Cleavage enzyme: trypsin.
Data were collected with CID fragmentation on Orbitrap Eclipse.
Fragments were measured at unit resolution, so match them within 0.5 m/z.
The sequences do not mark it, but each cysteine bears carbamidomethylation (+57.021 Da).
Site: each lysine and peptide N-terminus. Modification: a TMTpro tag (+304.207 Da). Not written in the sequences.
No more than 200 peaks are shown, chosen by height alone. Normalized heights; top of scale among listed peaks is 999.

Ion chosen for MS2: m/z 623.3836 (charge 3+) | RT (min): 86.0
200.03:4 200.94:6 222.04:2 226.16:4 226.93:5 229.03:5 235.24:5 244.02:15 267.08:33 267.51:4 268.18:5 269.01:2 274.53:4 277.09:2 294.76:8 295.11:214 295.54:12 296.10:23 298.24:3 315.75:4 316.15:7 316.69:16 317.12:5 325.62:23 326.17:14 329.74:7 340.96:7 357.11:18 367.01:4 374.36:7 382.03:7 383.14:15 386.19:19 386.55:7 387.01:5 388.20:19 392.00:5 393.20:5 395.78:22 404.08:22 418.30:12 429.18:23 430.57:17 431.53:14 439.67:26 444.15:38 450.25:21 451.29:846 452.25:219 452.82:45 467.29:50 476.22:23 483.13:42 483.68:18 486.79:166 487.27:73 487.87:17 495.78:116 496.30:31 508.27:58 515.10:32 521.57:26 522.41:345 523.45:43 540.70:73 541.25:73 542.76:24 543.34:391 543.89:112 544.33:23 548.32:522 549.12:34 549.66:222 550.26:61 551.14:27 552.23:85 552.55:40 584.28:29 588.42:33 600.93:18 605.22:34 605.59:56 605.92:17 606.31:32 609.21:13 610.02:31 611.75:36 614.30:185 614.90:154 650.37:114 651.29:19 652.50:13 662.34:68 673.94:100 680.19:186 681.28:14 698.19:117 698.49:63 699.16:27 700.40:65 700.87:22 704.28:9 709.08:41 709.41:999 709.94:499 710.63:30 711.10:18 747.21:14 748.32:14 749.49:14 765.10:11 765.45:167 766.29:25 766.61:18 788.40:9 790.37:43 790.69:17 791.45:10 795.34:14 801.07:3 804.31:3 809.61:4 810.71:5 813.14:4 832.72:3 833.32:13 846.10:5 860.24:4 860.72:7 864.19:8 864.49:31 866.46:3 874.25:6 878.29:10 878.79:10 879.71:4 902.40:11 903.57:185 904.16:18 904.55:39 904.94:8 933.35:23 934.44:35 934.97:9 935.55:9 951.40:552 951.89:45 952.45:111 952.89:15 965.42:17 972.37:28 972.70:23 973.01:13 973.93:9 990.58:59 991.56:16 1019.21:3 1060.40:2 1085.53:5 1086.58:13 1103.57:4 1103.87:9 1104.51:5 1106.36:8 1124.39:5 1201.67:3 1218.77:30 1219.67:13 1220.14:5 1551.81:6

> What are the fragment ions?
451.29 y1 +K; 522.41 y2 +A; 650.37 y3 +Q; 765.45 y4 +D; 790.37 b5; 903.57 b6 +I; 990.58 b7 +S; 495.78 b7^2; 552.23 b8^2 +L; 1218.77 b9 +D; 610.02 b9^2; 673.94 b10^2 +Q; 709.41 b11^2 +A; 486.79 b7-H2O^2; 543.34 b8-H2O^2; 700.40 b11-H2O^2; 523.45 y2 isotope; 651.29 y3 isotope; 766.29 y4 isotope; 991.56 b7 isotope; 1219.67 b9 isotope

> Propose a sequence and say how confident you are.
{"IATSLISLDQAK": 0.99}